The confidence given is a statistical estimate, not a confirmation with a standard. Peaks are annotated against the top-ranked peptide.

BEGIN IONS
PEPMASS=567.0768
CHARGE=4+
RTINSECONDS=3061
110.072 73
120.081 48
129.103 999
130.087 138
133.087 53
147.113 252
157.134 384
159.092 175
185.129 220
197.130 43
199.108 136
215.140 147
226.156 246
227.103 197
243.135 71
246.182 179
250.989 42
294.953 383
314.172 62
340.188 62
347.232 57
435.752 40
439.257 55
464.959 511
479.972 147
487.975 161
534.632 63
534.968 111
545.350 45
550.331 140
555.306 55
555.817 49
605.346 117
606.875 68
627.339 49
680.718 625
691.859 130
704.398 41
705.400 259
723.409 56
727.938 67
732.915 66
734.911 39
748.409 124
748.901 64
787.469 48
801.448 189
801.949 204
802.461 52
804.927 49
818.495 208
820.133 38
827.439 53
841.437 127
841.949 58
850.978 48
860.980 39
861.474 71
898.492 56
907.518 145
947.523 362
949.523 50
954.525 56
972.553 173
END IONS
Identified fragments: y1 at 147.113 | y2 at 246.182 | y4 at 545.350 | y6 at 787.469 | y8 at 972.553 | y9^2 at 555.306 | y12^2 at 732.915 | y13^3 at 534.632 | y14^2 at 850.978 | y15^2 at 907.518 | y15^3 at 605.346 | y17^3 at 680.718 | y18^3 at 723.409 | b2 at 226.156 | b7 at 801.448 | b15^2 at 860.980 | y1-H2O at 129.103 | y1-NH3 at 130.087 | y7-NH3 at 898.492 | y8-H2O at 954.525 | internal PEL at 340.188 | internal PELV at 439.257 | imm(H) at 110.072 | imm(W) at 159.092 | y13^3 iso1 at 534.968 | b15^2 iso1 at 861.474
Proposed sequence: PKPELVHLLEHGQELWIVK
Est. probability: 99%
Other contenders: none
Modified residues: none | Elemental formula: C107H169N27O27 | Explained intensity: 46% | Bonds covered: 12 of 18 | From protein: Zinc finger protein 550 (ZNF550, Q7Z398) | Protein positions: 56-74 | Species: Homo sapiens | Residues whose order the peaks leave open: P3-E4, L8-E10, G12-Q13, E14-L15, W16-I17

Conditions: This one is from Homo sapiens. For these spectra the fragmentation method was HCD.